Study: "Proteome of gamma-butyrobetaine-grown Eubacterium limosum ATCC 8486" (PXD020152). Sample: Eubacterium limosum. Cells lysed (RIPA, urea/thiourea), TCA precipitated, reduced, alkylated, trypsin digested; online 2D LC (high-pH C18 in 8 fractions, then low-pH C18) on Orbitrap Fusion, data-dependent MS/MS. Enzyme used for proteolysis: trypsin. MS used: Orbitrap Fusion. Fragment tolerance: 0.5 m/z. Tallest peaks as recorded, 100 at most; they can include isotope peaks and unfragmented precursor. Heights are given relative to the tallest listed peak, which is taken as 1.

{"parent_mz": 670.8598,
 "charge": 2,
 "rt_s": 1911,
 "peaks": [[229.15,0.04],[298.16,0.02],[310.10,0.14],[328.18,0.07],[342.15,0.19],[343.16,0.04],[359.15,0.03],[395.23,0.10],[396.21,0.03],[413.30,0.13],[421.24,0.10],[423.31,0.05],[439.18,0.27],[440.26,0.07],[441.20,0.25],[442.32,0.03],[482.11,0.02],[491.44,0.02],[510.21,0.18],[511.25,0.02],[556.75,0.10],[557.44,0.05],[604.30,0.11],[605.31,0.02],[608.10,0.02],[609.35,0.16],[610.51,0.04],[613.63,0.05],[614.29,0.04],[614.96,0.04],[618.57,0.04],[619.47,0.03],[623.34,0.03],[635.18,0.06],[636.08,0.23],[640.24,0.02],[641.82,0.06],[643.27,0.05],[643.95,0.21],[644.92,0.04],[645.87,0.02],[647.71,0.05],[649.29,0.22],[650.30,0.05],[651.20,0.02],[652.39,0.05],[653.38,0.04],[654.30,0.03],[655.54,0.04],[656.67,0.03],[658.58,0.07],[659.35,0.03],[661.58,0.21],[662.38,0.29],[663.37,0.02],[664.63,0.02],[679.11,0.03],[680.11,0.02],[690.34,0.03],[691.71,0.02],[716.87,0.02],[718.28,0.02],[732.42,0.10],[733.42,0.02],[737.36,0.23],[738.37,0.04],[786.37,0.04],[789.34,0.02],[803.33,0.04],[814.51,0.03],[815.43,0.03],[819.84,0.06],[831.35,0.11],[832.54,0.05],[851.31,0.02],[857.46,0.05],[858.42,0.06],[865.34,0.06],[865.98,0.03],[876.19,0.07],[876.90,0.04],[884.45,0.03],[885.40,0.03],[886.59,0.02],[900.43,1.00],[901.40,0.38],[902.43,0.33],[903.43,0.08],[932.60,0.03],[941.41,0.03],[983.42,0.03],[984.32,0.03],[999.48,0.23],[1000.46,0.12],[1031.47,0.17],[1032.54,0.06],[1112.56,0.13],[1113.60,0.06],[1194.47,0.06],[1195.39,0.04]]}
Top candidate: LDLVYQVAEYK (confidence 99%)
Modifications: none
Monoisotopic mass: 1339.7024 Da
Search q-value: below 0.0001
Stretches of unproven order: L1-D2
Peak identities: b2 229.15; y2 310.10; b3 342.15; a4 413.30; y3-H2O 421.24; b4-H2O 423.31; y3 439.18; y3 isotope 440.26; b4 441.20; b4 isotope 442.32; y4 510.21; y4 isotope 511.25; y9^2 556.75; b5 604.30; b5 isotope 605.31; y5 609.35; y5 isotope 610.51; b6 732.42; b6 isotope 733.42; y6 737.36; y6 isotope 738.37; b7 831.35; b7 isotope 832.54; b8-H2O 884.45; y7 900.43; y7 isotope 901.40; y8 999.48; y8 isotope 1000.46; b9 1031.47; b9 isotope 1032.54; y9 1112.56; y9 isotope 1113.60; b10 1194.47; b10 isotope 1195.39